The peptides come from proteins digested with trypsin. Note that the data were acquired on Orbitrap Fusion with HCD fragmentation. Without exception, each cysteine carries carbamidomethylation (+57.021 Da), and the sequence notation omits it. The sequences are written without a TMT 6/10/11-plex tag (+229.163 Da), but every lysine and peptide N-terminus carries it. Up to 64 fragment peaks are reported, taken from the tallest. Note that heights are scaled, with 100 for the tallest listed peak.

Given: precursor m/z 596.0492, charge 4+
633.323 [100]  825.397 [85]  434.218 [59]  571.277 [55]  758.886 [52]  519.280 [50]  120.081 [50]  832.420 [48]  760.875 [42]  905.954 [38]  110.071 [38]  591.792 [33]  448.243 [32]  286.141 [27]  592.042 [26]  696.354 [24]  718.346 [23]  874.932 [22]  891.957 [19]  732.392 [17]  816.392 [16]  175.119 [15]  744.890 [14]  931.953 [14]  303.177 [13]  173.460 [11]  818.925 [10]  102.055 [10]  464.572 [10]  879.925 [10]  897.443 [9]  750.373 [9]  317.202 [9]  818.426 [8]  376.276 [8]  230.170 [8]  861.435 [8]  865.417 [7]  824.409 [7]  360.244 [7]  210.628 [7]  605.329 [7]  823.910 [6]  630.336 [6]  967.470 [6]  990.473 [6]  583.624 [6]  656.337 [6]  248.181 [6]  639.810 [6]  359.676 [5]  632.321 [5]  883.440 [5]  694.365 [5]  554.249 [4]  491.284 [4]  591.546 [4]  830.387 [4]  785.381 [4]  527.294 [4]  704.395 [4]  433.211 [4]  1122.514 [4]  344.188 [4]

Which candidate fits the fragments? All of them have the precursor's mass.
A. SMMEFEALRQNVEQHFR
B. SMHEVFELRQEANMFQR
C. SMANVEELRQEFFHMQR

Answer: C, SMANVEELRQEFFHMQR.

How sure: 0.99
Interpreted peaks:
102.055,imm(E)
110.071,imm(H)
120.081,imm(F)
175.119,y1
230.170,tag ion
286.141,y4++
303.177,y2
317.202,b1
359.676,y5++
433.211,y6++
434.218,y3
448.243,b2
464.572,y10+++
491.284,a3
519.280,b3
527.294,internal ELRQ
554.249,y4-NH3
571.277,y4
583.624,y13+++
591.546,p-H2O++++
591.792,p-NH3++++
592.042,p-NH3++++ iso1
605.329,a4
630.336,b9++
633.323,b4
639.810,y9++
694.365,b10++
696.354,y10++
704.395,a5
718.346,y5
732.392,b5
750.373,b11-NH3++
758.886,b11++
760.875,y11++
816.392,y12-H2O++
823.910,b12-NH3++
824.409,b12-NH3++ iso1
825.397,y12++
832.420,b12++
861.435,b6
865.417,y6
874.932,y13++
897.443,b13-NH3++
905.954,b13++
931.953,y14++
967.470,y15++
990.473,b7
1122.514,y8